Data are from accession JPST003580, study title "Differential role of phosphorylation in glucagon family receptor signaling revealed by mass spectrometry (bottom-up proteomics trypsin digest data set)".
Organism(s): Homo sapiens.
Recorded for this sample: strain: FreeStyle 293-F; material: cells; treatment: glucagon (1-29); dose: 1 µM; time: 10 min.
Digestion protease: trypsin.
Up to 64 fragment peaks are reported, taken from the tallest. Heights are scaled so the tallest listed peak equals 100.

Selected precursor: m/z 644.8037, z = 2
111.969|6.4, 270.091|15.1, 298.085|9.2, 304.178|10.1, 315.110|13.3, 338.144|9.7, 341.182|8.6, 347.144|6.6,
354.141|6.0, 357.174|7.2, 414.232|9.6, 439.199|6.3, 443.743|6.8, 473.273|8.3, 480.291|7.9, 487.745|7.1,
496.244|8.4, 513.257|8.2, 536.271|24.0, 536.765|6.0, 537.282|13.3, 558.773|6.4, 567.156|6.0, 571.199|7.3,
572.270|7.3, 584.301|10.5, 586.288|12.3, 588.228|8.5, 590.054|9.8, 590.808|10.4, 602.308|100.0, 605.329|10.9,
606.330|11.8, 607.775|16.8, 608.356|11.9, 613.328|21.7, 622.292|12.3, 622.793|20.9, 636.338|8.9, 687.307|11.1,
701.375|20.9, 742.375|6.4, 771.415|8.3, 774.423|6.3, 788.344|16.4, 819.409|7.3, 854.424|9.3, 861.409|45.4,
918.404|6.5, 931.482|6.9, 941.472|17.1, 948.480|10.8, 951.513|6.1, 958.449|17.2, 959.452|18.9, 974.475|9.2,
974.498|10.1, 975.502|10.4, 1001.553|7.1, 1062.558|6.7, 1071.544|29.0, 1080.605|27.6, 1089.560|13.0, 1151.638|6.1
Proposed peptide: (cam)-C(cam)PIC(cam)VPC(cam)GLR (probable, 90%)
Formula: C52H89N17O15S3
Share of listed intensity explained: 34%
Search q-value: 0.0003
Organism: Homo sapiens
Neutral mass: 1287.593 Da
Residues the ladder does not order: P6-R10
Fragment ions: b2 315.110 | y8 2+ 487.745 | y9 2+ 536.271 | b4 588.228 | y5 602.308 | b5 687.307 | y6 701.375 | y7 861.409 | y8 974.498 | y8 iso1 975.502 | y9 1071.544